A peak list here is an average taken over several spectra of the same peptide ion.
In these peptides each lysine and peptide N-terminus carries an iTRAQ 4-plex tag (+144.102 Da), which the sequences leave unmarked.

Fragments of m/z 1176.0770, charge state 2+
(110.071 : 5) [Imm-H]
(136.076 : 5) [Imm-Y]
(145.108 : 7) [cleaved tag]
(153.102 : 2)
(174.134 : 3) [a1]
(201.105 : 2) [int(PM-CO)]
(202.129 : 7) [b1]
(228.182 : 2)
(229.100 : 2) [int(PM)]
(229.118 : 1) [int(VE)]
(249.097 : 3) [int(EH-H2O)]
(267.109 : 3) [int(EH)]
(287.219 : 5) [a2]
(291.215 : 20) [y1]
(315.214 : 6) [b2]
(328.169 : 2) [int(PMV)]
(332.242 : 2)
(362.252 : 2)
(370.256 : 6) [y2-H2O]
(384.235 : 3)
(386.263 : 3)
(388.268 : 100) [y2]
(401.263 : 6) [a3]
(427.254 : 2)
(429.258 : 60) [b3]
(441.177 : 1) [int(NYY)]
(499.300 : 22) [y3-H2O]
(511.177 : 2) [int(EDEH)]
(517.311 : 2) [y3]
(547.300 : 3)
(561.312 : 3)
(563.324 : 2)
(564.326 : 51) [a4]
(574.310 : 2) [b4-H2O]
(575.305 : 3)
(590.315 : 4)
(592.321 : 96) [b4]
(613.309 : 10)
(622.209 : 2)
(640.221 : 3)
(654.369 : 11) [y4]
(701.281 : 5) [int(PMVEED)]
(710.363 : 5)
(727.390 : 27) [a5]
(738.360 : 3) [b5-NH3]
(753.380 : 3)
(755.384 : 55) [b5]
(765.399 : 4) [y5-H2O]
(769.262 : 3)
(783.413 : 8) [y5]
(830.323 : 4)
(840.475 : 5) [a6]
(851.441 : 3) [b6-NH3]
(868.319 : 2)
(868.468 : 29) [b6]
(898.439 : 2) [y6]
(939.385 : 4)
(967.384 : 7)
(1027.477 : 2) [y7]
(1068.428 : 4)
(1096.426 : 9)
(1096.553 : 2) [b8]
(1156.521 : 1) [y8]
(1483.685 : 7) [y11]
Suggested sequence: GLNYYLPMVEEDEHEPK
Confidence: 0.99
PTMs: only the fixed ones; Molecular formula: C100[13C]6H159N23[15N]2O33S; Monoisotopic mass: 2350.1395 Da; Bonds covered: 15 of 16; Order taken from the database: P7-M8

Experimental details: Sample origin: Plasmodium falciparum. The method of fragmentation was HCD.